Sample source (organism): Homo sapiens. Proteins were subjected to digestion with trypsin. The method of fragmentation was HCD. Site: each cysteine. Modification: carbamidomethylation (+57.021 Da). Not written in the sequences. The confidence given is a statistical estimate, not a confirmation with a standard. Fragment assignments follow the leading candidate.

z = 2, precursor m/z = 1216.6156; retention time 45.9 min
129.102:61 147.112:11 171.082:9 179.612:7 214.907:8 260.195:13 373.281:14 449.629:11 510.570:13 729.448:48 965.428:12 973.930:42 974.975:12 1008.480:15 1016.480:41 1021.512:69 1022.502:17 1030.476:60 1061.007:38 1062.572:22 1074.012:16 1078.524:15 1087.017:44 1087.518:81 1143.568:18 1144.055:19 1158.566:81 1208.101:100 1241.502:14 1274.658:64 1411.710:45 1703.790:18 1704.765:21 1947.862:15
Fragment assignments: 147.112 (y1); 260.195 (y2); 373.281 (y3); 729.448 (y6); 1062.572 (y9); 1274.658 (y11); 1411.710 (y12); 1021.512 (b9); 1158.566 (b10); 1703.790 (b15); 973.930 (b17²⁺); 1030.476 (b18²⁺); 1087.017 (b19²⁺); 1143.568 (b20²⁺); 129.102 (y1-H2O); 965.428 (b17-NH3²⁺); 1078.524 (b19-NH3²⁺); 1208.101 (precursor-NH3²⁺); 1087.518 (b19²⁺ M+1)
Proposed peptide: ALKGQFNFDHPDAFDNELILK
Match confidence: highly likely, 90%
Alternative assignments: n/a
Mods: none; Share of listed intensity explained: 76%; Protein: Uridine-cytidine kinase 2 (UCK2, Q9BZX2); Order not fixed by the main ion series: A1-D9, P11-D12, A13-D15, N16-E17